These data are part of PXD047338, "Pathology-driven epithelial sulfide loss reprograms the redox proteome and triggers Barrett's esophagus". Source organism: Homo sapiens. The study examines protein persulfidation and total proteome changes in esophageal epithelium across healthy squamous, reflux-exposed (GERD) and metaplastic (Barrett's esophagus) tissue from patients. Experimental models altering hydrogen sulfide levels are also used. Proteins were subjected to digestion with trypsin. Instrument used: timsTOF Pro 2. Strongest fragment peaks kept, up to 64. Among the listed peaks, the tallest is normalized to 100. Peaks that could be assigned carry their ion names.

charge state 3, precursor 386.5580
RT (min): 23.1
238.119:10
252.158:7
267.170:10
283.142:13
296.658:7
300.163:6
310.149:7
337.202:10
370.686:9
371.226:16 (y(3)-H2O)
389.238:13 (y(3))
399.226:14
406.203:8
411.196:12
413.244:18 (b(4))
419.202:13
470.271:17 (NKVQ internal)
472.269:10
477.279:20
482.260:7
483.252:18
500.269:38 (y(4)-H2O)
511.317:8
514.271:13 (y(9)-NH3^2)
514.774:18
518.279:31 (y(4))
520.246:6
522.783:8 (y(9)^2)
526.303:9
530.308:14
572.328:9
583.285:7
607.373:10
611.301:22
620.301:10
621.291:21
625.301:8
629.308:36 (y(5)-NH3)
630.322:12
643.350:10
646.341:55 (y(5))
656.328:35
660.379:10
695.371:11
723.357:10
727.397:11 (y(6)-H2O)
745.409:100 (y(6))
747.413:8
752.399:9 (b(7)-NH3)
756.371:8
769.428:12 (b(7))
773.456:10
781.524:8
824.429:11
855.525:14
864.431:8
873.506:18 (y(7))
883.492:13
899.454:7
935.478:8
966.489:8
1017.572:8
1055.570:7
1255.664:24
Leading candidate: LGNKVQELEK (prob. 0.99)
Calculated monoisotopic mass: 1156.6452 Da
Precursor mass error: +6.0 ppm
Backbone bonds with an ion: 6 of 9
From protein: Syntaxin-4 (STX4, Q12846)
Stretches of unproven order: G2-N3, L8-K10